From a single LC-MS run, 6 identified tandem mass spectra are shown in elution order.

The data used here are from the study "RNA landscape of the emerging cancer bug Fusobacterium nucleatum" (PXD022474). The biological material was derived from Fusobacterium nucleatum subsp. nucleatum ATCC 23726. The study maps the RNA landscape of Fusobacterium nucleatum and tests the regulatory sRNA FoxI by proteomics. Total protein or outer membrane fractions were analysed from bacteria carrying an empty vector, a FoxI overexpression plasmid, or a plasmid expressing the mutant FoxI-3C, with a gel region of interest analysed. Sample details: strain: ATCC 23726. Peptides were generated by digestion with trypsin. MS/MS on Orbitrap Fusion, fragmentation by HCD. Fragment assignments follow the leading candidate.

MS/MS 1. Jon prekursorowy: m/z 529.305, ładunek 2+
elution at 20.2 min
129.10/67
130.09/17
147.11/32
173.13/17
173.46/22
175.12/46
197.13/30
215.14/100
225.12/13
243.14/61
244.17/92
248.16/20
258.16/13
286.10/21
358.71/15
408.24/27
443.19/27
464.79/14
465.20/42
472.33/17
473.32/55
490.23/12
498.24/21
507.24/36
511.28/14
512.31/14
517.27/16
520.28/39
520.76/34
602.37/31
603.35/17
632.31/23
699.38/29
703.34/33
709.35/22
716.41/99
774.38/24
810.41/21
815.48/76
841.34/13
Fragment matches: y1+ 175.12, y4+ 473.32, y5+ 602.37, y6+ 716.41, y6++ 358.71, y7+ 815.48, y7++ 408.24, y8++ 464.79, b2+ 243.14, y6-NH3+ 699.38, b2-H2O+ 225.12, a2+ 215.14
Ranked matches:
1. ELVNEGLKR (95%)
Modified residues: none; Formula: C45H80N14O15; Cleavages seen: 6 of 8; Protein's organism: Fusobacterium nucleatum; Order not shown by the fragments: G6-K8

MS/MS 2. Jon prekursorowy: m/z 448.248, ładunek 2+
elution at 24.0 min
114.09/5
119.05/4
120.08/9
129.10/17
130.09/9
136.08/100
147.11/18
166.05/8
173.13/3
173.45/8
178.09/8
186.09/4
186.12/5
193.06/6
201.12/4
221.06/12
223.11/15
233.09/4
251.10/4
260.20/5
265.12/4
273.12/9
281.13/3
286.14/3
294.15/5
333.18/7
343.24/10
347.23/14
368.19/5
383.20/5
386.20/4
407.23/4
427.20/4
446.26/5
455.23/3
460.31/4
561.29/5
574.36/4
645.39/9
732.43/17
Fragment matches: y1+ 147.11, y2+ 260.20, y3+ 347.23, y4+ 460.31, y5+ 574.36, y6+ 645.39, y7+ 732.43, b2+ 251.10, y1-H2O+ 129.10, y1-NH3+ 130.09, b2-H2O+ 233.09, a2+ 223.11, a3+ 294.15, int(IS-CO) 173.13, int(AN) 186.09, int(IS) 201.12, int(SAN) 273.12, int(SANI) 386.20, Y immonium 136.08
Ranked matches:
1. YSANISLK (99%)
Modified residues: none; Formula: C40H66N10O13; Cleavages seen: 7 of 7; Protein's organism: Fusobacterium nucleatum; Order not shown by the fragments: none

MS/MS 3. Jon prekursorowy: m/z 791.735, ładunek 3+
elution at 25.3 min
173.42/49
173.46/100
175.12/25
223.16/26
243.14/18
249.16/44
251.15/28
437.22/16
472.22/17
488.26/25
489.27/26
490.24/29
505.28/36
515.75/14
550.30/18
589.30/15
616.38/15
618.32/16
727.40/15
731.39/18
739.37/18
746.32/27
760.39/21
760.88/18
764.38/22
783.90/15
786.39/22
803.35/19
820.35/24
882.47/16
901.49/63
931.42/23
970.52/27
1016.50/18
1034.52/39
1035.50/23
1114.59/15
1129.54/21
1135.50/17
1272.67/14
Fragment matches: y5+ 489.27, y6+ 618.32, y7+ 731.39, y9+ 901.49, y11+ 1114.59, y13+ 1272.67, b8+ 931.42, b9++ 515.75
Ranked matches:
1. DTREEDGKVAGTNVGLLEGEGVK (90%)
Modified residues: none; Formula: C98H165N29O39; Cleavages seen: 8 of 22; Protein's organism: Fusobacterium nucleatum; Order not shown by the fragments: D1-K8, G11-T12, N13-V14, G15-L16, G19-K23

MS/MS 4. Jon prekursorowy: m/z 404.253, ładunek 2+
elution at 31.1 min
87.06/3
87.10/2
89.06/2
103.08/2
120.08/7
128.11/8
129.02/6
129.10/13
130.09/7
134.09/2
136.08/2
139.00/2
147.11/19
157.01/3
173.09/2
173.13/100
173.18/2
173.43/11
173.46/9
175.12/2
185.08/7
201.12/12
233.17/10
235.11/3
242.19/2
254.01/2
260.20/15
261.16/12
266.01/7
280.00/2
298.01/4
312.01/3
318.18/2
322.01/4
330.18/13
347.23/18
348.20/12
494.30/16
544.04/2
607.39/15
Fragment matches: y1+ 147.11, y2+ 260.20, y3+ 347.23, y4+ 494.30, y5+ 607.39, b2+ 201.12, y1-H2O+ 129.10, y1-NH3+ 130.09, a2+ 173.13, int(IF-CO) 233.17, int(IF) 261.16, F immonium 120.08
Ranked matches:
1. SIIFSLK (85%)
Modified residues: none; Formula: C39H66N8O10; Cleavages seen: 5 of 6; Protein's organism: Fusobacterium nucleatum; Order not shown by the fragments: S1-I2

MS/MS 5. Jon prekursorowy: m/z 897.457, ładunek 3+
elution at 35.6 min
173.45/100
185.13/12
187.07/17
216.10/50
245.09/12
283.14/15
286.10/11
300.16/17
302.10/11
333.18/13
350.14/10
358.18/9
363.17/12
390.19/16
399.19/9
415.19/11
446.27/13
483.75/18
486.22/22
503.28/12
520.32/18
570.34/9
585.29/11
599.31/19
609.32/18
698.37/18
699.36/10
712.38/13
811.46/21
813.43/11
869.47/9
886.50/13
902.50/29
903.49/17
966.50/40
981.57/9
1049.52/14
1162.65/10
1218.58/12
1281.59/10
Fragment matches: y3+ 333.18, y4+ 446.27, y5+ 609.32, y8+ 966.50, y8++ 483.75, y11+ 1281.59, b2+ 185.13, b6+ 599.31, b7+ 712.38, b8+ 811.46, b10+ 981.57, y8-CH4SO+ 902.50, int(AID) 300.16, int(DGE) 302.10
Ranked matches:
1. LAIDGEIVIGEGEIDEAPM(ox)LYIGEK (90%)
Modified residues: oxidation on M19; Formula: C119H192N26O42S; Cleavages seen: 10 of 24; Protein's organism: Fusobacterium nucleatum; Order not shown by the fragments: L1-A2, I3-E6, I9-G10, E11-I14, D15-A17, P18-L20, G23-K25

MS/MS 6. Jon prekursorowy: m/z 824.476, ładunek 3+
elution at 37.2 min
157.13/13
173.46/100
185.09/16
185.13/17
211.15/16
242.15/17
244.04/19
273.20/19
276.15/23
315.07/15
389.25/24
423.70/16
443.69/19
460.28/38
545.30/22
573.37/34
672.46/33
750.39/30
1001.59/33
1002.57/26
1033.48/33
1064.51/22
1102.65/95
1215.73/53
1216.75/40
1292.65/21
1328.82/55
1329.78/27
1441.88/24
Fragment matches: y3+ 389.25, y4+ 460.28, y5+ 573.37, y9+ 1001.59, y10+ 1102.65, y11+ 1215.73, y12+ 1328.82, y13+ 1441.88
Ranked matches:
1. AAIQNSTSVASLLLTTEVVIANKK (90%)
Modified residues: none; Formula: C108H191N29O36; Cleavages seen: 8 of 23; Protein's organism: Fusobacterium nucleatum; Order not shown by the fragments: A1-S11, T16-V19, N22-K24